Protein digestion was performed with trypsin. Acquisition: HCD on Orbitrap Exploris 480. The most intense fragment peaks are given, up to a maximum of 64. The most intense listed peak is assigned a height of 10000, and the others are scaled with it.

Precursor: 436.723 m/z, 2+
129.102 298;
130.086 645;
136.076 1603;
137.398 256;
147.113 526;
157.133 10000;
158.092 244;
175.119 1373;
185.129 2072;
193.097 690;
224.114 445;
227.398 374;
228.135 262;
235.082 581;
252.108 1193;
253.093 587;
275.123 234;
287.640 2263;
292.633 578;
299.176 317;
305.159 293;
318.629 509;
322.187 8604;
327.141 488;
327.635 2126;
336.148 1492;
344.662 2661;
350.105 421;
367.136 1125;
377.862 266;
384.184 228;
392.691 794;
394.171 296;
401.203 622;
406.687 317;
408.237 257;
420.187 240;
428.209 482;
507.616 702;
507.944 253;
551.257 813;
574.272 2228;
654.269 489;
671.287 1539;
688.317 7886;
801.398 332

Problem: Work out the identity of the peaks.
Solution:
175.119 y1
322.187 y2
574.272 y4
287.640 y4++
688.317 y5
344.662 y5++
801.398 y6
401.203 y6++
185.129 b2
551.257 b5
158.092 y1-NH3
305.159 y2-NH3
420.187 y3-NH3
671.287 y5-NH3
336.148 y5-NH3++
392.691 y6-NH3++
157.133 a2
428.209 p-NH3++
224.114 int. NH-CO
228.135 int. IN
252.108 int. NH
253.093 int. HD
367.136 int. NHD

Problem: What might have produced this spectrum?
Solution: AINHDFR, probability 99%

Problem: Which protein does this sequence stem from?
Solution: Protein InaA (inaA, P27294, Escherichia coli), residues 186 to 192.

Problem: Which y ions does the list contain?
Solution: y1, y2, y4, y5 and y6.

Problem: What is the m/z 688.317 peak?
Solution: Ion y5 is the peak at m/z 688.317: the last 5 residues (NHDFR), charge 1+.